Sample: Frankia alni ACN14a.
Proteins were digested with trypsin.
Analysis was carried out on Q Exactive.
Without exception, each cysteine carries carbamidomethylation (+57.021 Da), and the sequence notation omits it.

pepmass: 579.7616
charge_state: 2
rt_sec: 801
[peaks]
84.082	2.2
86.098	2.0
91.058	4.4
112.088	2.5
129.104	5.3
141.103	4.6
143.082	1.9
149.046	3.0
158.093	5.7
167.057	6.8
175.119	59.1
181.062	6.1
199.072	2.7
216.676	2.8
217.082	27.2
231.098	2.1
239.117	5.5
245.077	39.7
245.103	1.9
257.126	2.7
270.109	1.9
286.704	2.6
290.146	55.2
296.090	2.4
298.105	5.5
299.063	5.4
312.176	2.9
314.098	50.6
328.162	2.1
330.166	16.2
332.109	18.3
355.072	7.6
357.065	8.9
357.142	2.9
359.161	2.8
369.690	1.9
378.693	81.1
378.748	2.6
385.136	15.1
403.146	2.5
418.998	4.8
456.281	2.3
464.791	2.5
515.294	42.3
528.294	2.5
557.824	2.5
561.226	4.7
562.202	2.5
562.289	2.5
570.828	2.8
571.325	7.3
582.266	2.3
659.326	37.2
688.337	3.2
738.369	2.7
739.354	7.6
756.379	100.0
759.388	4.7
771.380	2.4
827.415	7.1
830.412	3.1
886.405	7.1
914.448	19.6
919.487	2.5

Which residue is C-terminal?
R (arginine).

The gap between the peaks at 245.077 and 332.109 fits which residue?
The residue mass of serine (S) is 87.032, which matches the gap of 87.032.

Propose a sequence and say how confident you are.
* DESAPPSYHR (firm)

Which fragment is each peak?
y1 +R at 175.12; y2 +H at 312.18; y5 +PSY at 659.33; y5^2 at 330.17; y6 +P at 756.38; y6^2 at 378.69; y7 +A at 827.42; y8 +S at 914.45; b2 +DE at 245.08; b3 +S at 332.11; b4 +A at 403.15; y1-17 at 158.09; y6-18 at 738.37; y6-17 at 739.35; y6-18^2 at 369.69; b3-18 at 314.10; b4-18 at 385.14; a2 at 217.08; internal PPSYH at 582.27; Imm-R-17 at 112.09

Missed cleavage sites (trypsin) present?
It has none.